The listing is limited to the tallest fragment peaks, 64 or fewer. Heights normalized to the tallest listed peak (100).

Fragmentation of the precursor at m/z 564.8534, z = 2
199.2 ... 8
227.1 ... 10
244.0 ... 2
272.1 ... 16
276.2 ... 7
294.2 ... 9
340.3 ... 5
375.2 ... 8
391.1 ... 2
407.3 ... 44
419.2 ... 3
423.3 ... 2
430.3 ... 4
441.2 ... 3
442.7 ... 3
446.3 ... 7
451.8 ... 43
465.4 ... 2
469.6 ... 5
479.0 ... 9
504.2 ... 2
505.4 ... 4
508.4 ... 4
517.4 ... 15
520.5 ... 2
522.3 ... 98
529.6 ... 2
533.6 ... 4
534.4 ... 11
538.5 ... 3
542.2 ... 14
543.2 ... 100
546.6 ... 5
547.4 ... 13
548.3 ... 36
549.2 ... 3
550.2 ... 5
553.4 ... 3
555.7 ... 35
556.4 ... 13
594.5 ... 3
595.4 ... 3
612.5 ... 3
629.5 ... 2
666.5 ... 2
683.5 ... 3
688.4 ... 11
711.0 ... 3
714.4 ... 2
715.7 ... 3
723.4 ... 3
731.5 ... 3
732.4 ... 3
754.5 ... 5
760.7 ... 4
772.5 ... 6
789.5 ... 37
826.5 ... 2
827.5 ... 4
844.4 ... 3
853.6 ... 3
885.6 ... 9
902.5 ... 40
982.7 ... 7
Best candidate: LLITK[+43.0058]AAVEK
Confidence in the match: fairly confident
Modified residues: carbamylation on K5 | Chemical formula: C51H93N13O15 | Error: +0.7 ppm | Bonds covered: 8 of 9 | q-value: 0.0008 | Taxon: Bacillus subtilis | Observed mass: 1127.692 Da
Matched peaks:
199.2 a2
227.1 b2
276.2 y2
340.3 b3
375.2 y3
423.3 b4-H2O
446.3 y4
451.8 y8 2+
517.4 y5
555.7 parent-H2O 2+
594.5 b5-H2O
612.5 b5
666.5 b6-NH3
683.5 b6
688.4 y6
754.5 b7
772.5 y7-NH3
789.5 y7
853.6 b8
885.6 y8-NH3
902.5 y8
982.7 b9

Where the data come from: The biological source of the sample is Bacillus subtilis subsp. subtilis str. 168. It compares small protein enrichment on small-pore solid phase material, alternative proteases to trypsin (Lys-C, Arg-C, chymotrypsin) and a proteogenomic search database, and applies the protocol to cells grown under 14 conditions. Digestion protease: trypsin. Fragmented by CID. Expect fragment mass errors of up to 0.5 m/z.